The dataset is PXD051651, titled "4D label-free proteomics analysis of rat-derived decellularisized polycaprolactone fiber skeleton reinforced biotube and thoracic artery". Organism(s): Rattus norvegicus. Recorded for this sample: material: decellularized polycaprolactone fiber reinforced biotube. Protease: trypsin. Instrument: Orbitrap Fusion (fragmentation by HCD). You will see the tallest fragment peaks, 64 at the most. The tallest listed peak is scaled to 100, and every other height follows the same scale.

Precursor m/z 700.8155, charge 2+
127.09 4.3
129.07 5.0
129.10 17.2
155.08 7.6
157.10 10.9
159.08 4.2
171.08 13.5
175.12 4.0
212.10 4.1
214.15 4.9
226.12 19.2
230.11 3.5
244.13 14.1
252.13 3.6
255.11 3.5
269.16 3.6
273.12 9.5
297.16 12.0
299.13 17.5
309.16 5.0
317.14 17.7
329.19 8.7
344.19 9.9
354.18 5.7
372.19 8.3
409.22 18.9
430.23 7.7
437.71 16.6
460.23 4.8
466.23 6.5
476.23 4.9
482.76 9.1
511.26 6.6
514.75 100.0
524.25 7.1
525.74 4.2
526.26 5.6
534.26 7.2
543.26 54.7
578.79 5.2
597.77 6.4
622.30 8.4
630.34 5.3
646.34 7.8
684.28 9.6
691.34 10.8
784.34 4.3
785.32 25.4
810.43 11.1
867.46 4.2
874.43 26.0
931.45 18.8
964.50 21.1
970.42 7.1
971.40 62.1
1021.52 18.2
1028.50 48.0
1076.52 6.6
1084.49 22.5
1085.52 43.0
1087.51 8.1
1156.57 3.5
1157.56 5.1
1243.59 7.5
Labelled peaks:
y1 +R: 175.12
y3 +SF: 409.22
y4 +N(deam): 524.25
y5 +C(cam): 684.28
y6 +T: 785.32
y7 +W: 971.40
y8 +I: 1084.49
b3 +STQ: 317.14
b4 +I: 430.23
y9-18^2+: 597.77
b2-18: 171.08
b3-18: 299.13
Matches:
1. STQIWTC(cam)N(deam)SFR - 0.99
Formula: C60H89N17O20S
Theoretical neutral mass: 1399.6191 Da
Explained intensity: 24%
Backbone bonds with an ion: 7 of 10
From protein: Ectonucleotide pyrophosphatase/phosphodiesterase family member 3 (Enpp3, P97675)
Protein's organism: Rattus norvegicus